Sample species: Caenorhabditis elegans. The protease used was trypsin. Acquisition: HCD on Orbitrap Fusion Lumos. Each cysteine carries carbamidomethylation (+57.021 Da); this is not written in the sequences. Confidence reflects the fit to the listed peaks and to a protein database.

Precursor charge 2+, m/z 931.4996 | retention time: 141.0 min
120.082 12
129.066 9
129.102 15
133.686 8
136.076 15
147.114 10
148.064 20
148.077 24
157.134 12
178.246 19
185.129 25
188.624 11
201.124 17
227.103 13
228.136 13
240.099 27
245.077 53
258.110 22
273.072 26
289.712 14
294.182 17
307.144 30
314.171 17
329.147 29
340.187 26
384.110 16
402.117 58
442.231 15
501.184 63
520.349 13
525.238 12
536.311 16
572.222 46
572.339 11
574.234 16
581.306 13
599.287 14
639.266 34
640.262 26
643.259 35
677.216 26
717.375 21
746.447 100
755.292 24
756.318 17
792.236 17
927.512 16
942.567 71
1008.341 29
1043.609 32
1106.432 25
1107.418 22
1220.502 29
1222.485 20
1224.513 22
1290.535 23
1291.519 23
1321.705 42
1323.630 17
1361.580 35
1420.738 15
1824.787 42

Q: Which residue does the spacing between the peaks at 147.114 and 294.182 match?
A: Gap: 147.068 | Match: phenylalanine (F) | Residue mass: 147.068

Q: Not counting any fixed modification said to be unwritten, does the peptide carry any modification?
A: No, there is none to report.

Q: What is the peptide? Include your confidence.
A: LAEQVDYTPVPEILFK
Estimated probability: 0.99

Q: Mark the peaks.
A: 147.114 [y1+], 294.182 [y2+], 520.349 [y4+], 746.447 [y6+], 942.567 [y8+], 1043.609 [y9+], 1321.705 [y11+], 185.129 [b2+], 314.171 [b3+], 442.231 [b4+], 129.102 [y1-H2O+], 157.134 [a2+], 329.147 [internal AEQ], 340.187 [internal PEI], 536.311 [internal PVPEI], 120.082 [imm. F], 136.076 [imm. Y]

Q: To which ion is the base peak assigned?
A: m/z 746.447 is due to y6+, that is, the last 6 residues (PEILFK), charge 1+.

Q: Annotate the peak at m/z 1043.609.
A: At m/z 1043.609 the ion is y9+, which denotes the last 9 residues (TPVPEILFK), charge 1+.

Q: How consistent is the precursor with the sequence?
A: The computed m/z is 931.5009; the error is therefore -1.4 ppm.

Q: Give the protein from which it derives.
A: Ubiquitin carboxyl-terminal hydrolase (usp-4, V6CJY2), residues 96 to 111.